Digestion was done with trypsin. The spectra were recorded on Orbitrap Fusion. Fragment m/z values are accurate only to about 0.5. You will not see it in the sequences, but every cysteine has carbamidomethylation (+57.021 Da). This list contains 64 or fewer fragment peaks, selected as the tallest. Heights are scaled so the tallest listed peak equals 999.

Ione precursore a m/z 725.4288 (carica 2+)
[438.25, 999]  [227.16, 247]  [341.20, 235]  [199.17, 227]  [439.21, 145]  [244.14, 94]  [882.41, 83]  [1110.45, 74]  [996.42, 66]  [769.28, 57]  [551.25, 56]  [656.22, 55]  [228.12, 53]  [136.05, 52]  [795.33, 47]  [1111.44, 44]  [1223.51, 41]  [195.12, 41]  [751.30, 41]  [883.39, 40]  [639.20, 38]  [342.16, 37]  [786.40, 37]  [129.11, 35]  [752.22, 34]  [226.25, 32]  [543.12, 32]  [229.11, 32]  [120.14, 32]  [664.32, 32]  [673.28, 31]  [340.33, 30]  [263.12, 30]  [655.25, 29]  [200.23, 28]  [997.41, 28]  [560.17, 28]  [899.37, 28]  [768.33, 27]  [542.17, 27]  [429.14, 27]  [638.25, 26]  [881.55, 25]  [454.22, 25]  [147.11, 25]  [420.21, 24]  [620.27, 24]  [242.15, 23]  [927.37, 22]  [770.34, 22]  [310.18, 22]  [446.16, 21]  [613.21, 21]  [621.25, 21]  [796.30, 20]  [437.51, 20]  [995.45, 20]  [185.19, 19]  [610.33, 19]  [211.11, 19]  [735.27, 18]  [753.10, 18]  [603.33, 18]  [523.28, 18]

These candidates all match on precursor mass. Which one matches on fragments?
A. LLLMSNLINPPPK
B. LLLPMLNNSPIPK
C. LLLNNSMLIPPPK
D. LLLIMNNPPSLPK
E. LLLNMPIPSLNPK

Best fit: C

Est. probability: 0.99
Fragment ions: 147.11 y1 | 199.17 a2 | 227.16 b2 | 244.14 y2 | 340.33 b3 | 341.20 y3 | 420.21 y4-H2O | 438.25 y4 | 439.21 y4 13C | 454.22 b4 | 638.25 b6-NH3 | 655.25 b6 | 664.32 y6 | 768.33 b7-H2O | 769.28 b7-NH3 | 770.34 b7-NH3 13C | 786.40 b7 | 795.33 y7 | 796.30 y7 13C | 882.41 y8 | 883.39 y8 13C | 899.37 b8 | 995.45 b9-NH3 | 996.42 y9 | 997.41 y9 13C | 1110.45 y10 | 1111.44 y10 13C | 1223.51 y11